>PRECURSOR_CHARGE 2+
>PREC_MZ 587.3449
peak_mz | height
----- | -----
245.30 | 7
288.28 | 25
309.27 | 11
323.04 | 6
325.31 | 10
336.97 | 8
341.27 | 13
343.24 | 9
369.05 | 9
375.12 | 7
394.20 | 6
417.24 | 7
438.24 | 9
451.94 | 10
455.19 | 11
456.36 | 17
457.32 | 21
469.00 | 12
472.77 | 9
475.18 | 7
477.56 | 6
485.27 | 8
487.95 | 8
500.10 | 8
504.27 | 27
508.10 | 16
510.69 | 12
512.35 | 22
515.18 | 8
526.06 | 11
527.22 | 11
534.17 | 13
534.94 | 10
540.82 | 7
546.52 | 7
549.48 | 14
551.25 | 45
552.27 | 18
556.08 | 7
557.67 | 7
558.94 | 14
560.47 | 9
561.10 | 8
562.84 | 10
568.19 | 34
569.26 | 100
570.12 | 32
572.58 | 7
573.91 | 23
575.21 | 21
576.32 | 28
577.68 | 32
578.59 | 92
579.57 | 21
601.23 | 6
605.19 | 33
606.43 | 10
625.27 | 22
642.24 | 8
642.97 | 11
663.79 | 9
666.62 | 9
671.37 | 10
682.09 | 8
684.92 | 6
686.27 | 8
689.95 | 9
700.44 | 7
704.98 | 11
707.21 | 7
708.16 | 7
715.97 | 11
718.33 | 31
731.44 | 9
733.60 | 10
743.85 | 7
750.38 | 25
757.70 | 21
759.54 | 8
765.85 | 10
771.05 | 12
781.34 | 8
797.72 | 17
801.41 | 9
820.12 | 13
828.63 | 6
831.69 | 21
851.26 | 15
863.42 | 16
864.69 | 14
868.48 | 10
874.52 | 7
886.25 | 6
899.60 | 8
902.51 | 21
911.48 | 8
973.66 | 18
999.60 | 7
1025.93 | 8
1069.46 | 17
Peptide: SLAAILTSELR 99%
Mods: none
Molecular formula: C51H92N14O17
Theoretical neutral mass: 1172.6765 Da
Mass error: -1.1 ppm
Bond coverage: 9 of 10
Protein match: FAD-binding domain-containing protein (KP509_01G049400, A0A8T2VG08)
Residues: 112-122
Species: Ceratopteris richardii
Measured neutral mass: 1172.675 Da
Order taken from the database: S1-L2
Explained peaks: 288.28 = y2; 325.31 = b4-18; 343.24 = b4; 417.24 = y3; 438.24 = b5-18; 451.94 = y8^2; 456.36 = b5; 504.27 = y4; 551.25 = b6-18; 552.27 = b6-18 M+1; 569.26 = b6; 570.12 = b6 M+1; 578.59 = p-18^2; 605.19 = y5; 700.44 = y6-18; 718.33 = y6; 831.69 = y7; 868.48 = b9-18; 902.51 = y8; 973.66 = y9; 999.60 = b10

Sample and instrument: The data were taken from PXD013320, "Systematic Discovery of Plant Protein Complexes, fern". Source species: Ceratopteris richardii. Sample conditions: run type: fraction series; material: frond extract; extract: native extract, size exclusion chromatography. Protease: trypsin. Tandem mass spectra were obtained on Orbitrap Fusion. Low-resolution MS/MS; allow 0.5 m/z on fragment masses.